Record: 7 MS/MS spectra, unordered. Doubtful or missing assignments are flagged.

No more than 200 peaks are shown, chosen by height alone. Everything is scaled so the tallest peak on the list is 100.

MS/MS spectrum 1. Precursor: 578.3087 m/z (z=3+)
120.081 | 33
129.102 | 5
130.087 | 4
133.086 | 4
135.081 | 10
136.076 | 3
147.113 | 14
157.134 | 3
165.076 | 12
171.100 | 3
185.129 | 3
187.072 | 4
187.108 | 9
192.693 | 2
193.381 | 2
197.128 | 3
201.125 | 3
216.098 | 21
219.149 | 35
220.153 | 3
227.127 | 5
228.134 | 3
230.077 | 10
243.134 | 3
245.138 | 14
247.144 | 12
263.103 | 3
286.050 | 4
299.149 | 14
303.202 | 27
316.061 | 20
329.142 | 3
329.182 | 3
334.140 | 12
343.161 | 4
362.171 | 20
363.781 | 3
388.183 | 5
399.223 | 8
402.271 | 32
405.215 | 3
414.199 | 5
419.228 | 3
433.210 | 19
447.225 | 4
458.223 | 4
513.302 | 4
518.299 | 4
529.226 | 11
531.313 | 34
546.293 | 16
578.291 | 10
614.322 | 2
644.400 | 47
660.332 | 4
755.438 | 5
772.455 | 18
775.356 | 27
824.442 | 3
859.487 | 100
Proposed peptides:
  VFDALNDVSQIEVGVK, 99%
Modifications: none
Ion assignments:
- imm F, 120.081
- y1-H2O, 129.102
- y1-NH3, 130.087
- y1, 147.113
- internal AL-CO, 157.134
- internal AL, 185.129
- internal DA, 187.072
- internal VS, 187.108
- internal SQ, 216.098
- a2, 219.149
- a2 iso1, 220.153
- internal LN, 228.134
- internal ND, 230.077
- internal IE, 243.134
- b2, 247.144
- internal FD, 263.103
- y3, 303.202
- internal SQI, 329.182
- internal FDA, 334.140
- internal LND, 343.161
- b3, 362.171
- internal IEVG, 399.223
- y4, 402.271
- a4, 405.215
- internal DALN, 414.199
- b4, 433.210
- internal FDAL, 447.225
- internal SQIE, 458.223
- y5-H2O, 513.302
- a5, 518.299
- y5, 531.313
- b5, 546.293
- y6, 644.400
- b6, 660.332
- y7-NH3, 755.438
- y7, 772.455
- b7, 775.356
- y8, 859.487

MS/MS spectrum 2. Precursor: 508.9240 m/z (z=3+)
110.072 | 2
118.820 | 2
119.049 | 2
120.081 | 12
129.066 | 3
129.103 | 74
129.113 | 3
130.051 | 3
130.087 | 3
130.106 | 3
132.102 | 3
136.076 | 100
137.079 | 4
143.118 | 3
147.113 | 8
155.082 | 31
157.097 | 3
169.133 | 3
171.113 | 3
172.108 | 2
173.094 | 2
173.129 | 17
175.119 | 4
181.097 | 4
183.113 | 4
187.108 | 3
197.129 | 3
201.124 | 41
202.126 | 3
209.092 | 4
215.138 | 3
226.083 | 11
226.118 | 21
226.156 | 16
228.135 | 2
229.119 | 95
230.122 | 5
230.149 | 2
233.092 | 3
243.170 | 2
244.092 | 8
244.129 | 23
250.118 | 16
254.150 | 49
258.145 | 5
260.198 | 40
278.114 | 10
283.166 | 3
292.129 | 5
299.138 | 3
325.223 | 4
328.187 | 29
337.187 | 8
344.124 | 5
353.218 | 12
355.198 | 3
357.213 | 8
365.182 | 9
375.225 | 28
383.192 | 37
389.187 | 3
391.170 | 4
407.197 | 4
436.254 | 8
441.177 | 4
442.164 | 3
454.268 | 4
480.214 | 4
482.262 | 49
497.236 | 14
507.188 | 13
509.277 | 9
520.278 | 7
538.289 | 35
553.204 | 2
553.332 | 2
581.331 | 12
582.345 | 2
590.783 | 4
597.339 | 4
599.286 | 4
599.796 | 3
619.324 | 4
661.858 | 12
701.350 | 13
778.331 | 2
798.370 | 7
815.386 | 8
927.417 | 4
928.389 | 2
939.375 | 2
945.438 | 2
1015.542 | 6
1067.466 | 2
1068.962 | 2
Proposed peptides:
  VEVPGVENYYDKL, 99%
Modifications: none
Ion assignments:
- internal GV-CO, 129.103
- y1, 132.102
- imm Y, 136.076
- imm Y iso1, 137.079
- internal PG, 155.082
- internal GV, 157.097
- internal VP-CO, 169.133
- internal VP, 197.129
- a2, 201.124
- a2 iso1, 202.126
- internal EN-H2O, 226.083
- b2, 229.119
- b2 iso1, 230.122
- y2-NH3, 243.170
- internal EN, 244.092
- internal DK, 244.129
- internal NY-CO, 250.118
- internal VPG, 254.150
- y2, 260.198
- internal NY, 278.114
- b3, 328.187
- internal VPGV, 353.218
- y3-H2O, 357.213
- y3, 375.225
- internal EVPG, 383.192
- internal NYY, 441.177
- internal YYD, 442.164
- a5, 454.268
- b5, 482.262
- internal PGVEN, 497.236
- y4-H2O, 520.278
- y4, 538.289
- a6, 553.332
- b6, 581.331
- y10-NH3 2+, 590.783
- y10 2+, 599.286
- y5, 701.350
- y6-NH3, 798.370
- y6, 815.386
- y7-NH3, 927.417

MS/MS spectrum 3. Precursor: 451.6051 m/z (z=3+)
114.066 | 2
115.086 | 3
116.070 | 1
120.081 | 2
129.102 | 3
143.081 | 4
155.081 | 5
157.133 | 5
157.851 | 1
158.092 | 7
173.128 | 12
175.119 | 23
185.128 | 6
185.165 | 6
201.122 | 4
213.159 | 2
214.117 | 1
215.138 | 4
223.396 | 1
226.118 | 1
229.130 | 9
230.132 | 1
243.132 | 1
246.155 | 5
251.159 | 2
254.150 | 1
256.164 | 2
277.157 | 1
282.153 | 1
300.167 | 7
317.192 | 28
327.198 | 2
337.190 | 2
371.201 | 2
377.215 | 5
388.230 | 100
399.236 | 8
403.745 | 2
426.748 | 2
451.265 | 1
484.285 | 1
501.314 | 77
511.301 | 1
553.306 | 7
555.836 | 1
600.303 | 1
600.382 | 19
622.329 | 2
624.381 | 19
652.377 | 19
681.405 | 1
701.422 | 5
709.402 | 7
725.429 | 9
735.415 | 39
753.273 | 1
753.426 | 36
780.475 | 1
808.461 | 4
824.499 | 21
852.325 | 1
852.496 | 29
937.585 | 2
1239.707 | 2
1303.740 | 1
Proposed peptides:
  AIVVGAGAGGVAIAAR, 70%
  AIVVGAGAGGVIAAAR, 15%
These differ by one swap of neighbours.
Ion assignments for the first candidate:
- internal AA-CO, 115.086
- internal AA, 143.081
- a2, 157.133
- y1-NH3, 158.092
- y1, 175.119
- b2, 185.128
- internal IV-CO, 185.165
- internal IV, 213.159
- internal GGV, 214.117
- y2-NH3, 229.130
- y2-NH3 iso1, 230.132
- y2, 246.155
- y5 2+, 251.159
- internal VVG, 256.164
- y3-NH3, 300.167
- y3, 317.192
- y5-NH3, 484.285
- y5, 501.314
- y6, 600.382
- a10, 725.429
- b10-H2O, 735.415
- b10, 753.426
- a11, 824.499
- b11, 852.496

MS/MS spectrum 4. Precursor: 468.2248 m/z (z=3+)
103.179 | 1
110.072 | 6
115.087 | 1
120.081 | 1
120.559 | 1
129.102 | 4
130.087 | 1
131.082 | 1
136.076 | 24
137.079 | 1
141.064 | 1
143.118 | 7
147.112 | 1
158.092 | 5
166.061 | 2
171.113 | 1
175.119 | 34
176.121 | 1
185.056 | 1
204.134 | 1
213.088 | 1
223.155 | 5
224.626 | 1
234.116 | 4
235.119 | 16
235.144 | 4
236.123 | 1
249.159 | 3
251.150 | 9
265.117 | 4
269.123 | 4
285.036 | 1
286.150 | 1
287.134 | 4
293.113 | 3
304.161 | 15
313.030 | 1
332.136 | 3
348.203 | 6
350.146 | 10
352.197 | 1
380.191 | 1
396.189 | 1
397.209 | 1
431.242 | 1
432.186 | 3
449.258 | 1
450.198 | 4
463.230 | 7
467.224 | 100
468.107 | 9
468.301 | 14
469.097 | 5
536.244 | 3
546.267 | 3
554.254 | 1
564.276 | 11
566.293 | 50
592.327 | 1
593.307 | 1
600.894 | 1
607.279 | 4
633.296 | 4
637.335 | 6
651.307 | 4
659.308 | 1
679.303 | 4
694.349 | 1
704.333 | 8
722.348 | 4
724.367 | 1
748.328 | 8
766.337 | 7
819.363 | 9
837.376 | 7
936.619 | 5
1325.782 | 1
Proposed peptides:
  DPHITDSAVYER, 99%
Modifications: none
Ion assignments:
- imm H, 110.072
- imm Y, 136.076
- imm Y iso1, 137.079
- internal AV-CO, 143.118
- y1-NH3, 158.092
- internal AV, 171.113
- y1, 175.119
- y1 iso1, 176.121
- b2, 213.088
- internal HI-CO, 223.155
- y3 2+, 234.116
- internal PH, 235.119
- internal PH iso1, 236.123
- internal HI, 251.150
- internal YE-CO, 265.117
- y2-H2O, 286.150
- y2-NH3, 287.134
- internal YE, 293.113
- y2, 304.161
- b3-H2O, 332.136
- internal PHI, 348.203
- b3, 350.146
- internal HIT, 352.197
- y3-NH3, 450.198
- b4, 463.230
- internal HITD, 467.224
- b5-H2O, 546.267
- b5, 564.276
- y4, 566.293
- y5, 637.335
- a6, 651.307
- b6, 679.303
- y6, 724.367
- b7-H2O, 748.328
- b7, 766.337
- b8-H2O, 819.363
- b8, 837.376

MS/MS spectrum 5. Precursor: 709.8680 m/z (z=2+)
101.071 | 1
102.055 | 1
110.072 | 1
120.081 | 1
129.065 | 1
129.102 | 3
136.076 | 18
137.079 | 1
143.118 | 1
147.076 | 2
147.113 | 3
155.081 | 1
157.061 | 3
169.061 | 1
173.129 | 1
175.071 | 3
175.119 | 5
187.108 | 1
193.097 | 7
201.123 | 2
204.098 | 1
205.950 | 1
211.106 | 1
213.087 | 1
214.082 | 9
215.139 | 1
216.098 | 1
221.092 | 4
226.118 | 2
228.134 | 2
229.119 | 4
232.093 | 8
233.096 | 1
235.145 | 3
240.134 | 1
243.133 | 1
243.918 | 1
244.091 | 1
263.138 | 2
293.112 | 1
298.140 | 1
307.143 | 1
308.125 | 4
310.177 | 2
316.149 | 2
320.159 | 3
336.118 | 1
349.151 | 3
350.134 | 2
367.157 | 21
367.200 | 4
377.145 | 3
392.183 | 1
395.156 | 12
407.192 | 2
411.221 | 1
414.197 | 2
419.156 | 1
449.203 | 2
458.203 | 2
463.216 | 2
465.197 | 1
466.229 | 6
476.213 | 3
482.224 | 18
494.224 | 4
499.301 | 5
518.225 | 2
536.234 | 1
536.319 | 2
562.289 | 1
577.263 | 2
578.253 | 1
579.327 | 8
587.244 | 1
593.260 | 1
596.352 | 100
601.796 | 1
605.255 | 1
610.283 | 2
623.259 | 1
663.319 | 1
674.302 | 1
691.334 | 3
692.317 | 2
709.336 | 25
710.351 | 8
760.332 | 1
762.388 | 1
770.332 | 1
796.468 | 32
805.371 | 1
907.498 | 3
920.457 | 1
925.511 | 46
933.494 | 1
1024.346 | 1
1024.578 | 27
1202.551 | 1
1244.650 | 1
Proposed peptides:
  SSGYVESLPPQVR, 99%
Modifications: none
Ion assignments:
- imm Q, 101.071
- imm E, 102.055
- imm Y, 136.076
- imm Y iso1, 137.079
- a2, 147.076
- b2-H2O, 157.061
- internal SL-CO, 173.129
- b2, 175.071
- y1, 175.119
- internal GY-CO, 193.097
- internal SL, 201.123
- a3, 204.098
- internal VE-H2O, 211.106
- b3-H2O, 214.082
- internal GY, 221.092
- internal PQ, 226.118
- internal QV, 228.134
- internal VE, 229.119
- b3, 232.093
- b3 iso1, 233.096
- internal YV-CO, 235.145
- internal YV, 263.138
- internal VES-H2O, 298.140
- internal SGY, 308.125
- internal VES, 316.149
- internal GYV, 320.159
- b4-H2O, 377.145
- internal YVE, 392.183
- b4, 395.156
- internal SGYV, 407.192
- internal GYVE, 449.203
- a5, 466.229
- b5-H2O, 476.213
- b5, 494.224
- y4, 499.301
- y5-NH3, 579.327
- y5, 596.352
- b6-H2O, 605.255
- y7, 796.468
- b8-H2O, 805.371
- y8-H2O, 907.498
- y8, 925.511
- y9, 1024.578

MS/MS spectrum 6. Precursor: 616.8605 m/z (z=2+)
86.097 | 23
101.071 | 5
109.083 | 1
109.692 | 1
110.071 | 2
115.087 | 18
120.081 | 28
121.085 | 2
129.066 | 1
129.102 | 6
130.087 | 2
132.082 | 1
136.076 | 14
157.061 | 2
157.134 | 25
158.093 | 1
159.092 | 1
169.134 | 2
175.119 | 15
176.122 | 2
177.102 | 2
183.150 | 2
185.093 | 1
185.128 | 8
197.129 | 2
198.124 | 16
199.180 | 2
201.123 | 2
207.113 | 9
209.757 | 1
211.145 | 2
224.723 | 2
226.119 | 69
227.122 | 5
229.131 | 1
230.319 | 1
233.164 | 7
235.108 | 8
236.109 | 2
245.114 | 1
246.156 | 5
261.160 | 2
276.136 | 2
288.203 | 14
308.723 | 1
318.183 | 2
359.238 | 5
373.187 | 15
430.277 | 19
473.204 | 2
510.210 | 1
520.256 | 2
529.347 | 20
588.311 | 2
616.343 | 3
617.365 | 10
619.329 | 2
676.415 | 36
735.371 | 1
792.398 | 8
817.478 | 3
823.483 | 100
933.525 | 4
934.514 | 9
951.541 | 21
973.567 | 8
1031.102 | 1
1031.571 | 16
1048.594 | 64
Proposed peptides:
  ALPQFFVAIAR, 99%
Modifications: none
Ion assignments:
- imm L/I, 86.097
- imm Q, 101.071
- imm F, 120.081
- imm F iso1, 121.085
- a2, 157.134
- y1-NH3, 158.093
- y1, 175.119
- y1 iso1, 176.122
- internal LP-CO, 183.150
- b2, 185.128
- internal PQ-CO, 198.124
- internal LP, 211.145
- internal PQ, 226.119
- internal PQ iso1, 227.122
- y2-NH3, 229.131
- y2, 246.156
- internal QF, 276.136
- internal FVA, 318.183
- y3, 359.238
- internal PQF, 373.187
- y4, 430.277
- internal PQFF, 520.256
- y5, 529.347
- y6, 676.415
- y7, 823.483
- y8-NH3, 934.514
- y8, 951.541
- y9-NH3, 1031.571
- y9, 1048.594

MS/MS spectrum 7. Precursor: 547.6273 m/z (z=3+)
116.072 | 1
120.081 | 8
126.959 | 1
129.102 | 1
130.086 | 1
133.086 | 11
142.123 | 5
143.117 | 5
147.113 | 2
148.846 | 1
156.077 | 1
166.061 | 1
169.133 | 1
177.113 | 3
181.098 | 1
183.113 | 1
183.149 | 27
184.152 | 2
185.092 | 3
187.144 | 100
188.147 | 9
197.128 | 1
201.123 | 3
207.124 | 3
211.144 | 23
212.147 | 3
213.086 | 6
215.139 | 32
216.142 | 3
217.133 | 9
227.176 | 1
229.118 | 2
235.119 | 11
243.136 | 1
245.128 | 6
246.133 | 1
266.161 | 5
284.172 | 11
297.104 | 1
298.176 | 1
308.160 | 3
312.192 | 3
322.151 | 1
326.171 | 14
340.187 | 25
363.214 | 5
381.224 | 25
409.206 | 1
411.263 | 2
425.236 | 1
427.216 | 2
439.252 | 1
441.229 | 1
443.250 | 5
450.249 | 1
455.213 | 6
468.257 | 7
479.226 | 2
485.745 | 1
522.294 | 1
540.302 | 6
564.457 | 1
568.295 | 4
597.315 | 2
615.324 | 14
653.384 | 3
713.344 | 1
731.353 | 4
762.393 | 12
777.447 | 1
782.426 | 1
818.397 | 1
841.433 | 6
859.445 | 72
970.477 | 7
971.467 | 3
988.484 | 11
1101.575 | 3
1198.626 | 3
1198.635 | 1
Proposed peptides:
  TLLDPLEPFFSPHK, 99%
Modifications: none
Ion assignments:
- imm F, 120.081
- y1-H2O, 129.102
- y1-NH3, 130.086
- y1, 147.113
- internal PL-CO, 183.149
- internal PL-CO iso1, 184.152
- internal SP, 185.092
- a2, 187.144
- a2 iso1, 188.147
- b2-H2O, 197.128
- internal LD-CO, 201.123
- internal PH-CO, 207.124
- internal PL, 211.144
- internal PL iso1, 212.147
- internal DP, 213.086
- b2, 215.139
- b2 iso1, 216.142
- internal PF-CO, 217.133
- internal LL, 227.176
- internal LD, 229.118
- internal PH, 235.119
- internal LE, 243.136
- internal PF, 245.128
- internal PF iso1, 246.133
- y2-H2O, 266.161
- y2, 284.172
- internal SPH, 322.151
- internal LDP, 326.171
- internal PLE, 340.187
- y3-H2O, 363.214
- y3, 381.224
- b4-H2O, 425.236
- internal LLDP, 439.252
- b4, 443.250
- y4-H2O, 450.249
- internal DPLE, 455.213
- y4, 468.257
- internal PFFS, 479.226
- y8-H2O 2+, 485.745
- b5-H2O, 522.294
- b5, 540.302
- y5-H2O, 597.315
- y5, 615.324
- b6, 653.384
- internal PFFSPH, 713.344
- y6, 762.393
- b7, 782.426
- y7-H2O, 841.433
- y7, 859.445
- y8-H2O, 970.477
- y8-NH3, 971.467
- y8, 988.484
- y9, 1101.575
- y10, 1198.626

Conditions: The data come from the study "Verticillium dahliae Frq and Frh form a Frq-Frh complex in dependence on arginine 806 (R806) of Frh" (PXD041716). Sample from Verticillium dahliae JR2. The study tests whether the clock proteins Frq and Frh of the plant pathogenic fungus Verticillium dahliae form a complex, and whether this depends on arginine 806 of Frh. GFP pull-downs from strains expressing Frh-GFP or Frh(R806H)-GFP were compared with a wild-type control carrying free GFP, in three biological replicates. Mycelia grown 2 days in simulated xylem medium in light; GFP-trap pull-down; chloroform-methanol extraction; trypsin digestion with RapiGest; StageTip cleanup; LC-MS/MS on Q Exactive HF (HCD); MaxQuant/Perseus label-free analysis. enzyme=trypsin. The data come from Q Exactive HF. Fragment m/z values are singly charged equivalents where a charge could be assigned, and as recorded otherwise.